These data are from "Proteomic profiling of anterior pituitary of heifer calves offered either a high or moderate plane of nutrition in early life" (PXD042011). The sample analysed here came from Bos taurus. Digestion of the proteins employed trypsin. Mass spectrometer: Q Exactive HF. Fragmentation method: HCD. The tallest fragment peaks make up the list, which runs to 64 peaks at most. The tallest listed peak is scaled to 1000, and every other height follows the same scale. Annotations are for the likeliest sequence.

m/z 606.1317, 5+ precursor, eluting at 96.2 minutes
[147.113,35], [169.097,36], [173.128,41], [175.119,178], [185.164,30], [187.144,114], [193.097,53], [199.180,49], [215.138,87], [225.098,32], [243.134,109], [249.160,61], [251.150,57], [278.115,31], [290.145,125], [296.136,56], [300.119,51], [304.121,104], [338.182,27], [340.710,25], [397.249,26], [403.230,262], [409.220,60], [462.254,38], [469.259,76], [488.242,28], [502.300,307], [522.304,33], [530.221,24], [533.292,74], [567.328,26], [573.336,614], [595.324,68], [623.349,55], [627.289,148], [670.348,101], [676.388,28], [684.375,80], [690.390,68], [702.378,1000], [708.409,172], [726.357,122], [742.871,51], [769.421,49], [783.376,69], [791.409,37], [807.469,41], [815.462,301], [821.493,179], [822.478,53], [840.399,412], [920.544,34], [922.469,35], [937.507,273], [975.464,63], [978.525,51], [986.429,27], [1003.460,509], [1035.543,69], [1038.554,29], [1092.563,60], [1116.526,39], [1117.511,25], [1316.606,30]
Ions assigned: [(147.113, "y1"), (462.254, "y4"), (533.292, "y5"), (670.348, "y6"), (769.421, "y7"), (937.507, "y9"), (469.259, "y9++"), (1038.554, "y10"), (742.871, "y14++"), (595.324, "b5"), (708.409, "b6"), (821.493, "b7"), (920.544, "b8"), (690.390, "b6-H2O"), (502.300, "b9-H2O++"), (567.328, "a5"), (296.136, "int ASH"), (300.119, "int PSD"), (338.182, "int LSH"), (409.220, "int LASH")]
Best candidate: (cam)-LLSHSLLVTLASHLPSDFTPAVHASLDK, long shot; or LLSH(cam)SLLVTLASHLPSDFTPAVHASLDK, long shot
Neutral mass: 3025.622 Da